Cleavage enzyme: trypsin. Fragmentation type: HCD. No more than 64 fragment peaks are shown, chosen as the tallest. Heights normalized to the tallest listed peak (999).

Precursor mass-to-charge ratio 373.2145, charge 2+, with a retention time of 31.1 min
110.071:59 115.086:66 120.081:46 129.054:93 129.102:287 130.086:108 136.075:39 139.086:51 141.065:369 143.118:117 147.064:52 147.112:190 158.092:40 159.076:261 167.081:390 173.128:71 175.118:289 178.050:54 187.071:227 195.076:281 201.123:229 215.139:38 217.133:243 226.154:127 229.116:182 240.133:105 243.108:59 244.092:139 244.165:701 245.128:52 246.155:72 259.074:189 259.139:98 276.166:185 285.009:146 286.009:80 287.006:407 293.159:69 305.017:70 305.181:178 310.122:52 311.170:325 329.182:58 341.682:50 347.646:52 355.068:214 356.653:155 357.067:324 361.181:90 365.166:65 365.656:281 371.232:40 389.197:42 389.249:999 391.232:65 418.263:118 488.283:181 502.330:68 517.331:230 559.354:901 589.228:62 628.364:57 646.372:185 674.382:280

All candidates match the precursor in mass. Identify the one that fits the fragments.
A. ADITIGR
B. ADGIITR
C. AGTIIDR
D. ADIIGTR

The answer is ADGIITR, option B. Series b and y, matched ions: 4 for A, 8 for B, 2 for C and 5 for D.

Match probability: 98%
Fragment ions: 158.092 = y1-NH3, 159.076 = a2, 175.118 = y1, 187.071 = b2, 244.092 = b3, 259.139 = y2-NH3, 276.166 = y2, 329.182 = y6-NH3(2+), 389.249 = y3, 502.330 = y4, 559.354 = y5, 674.382 = y6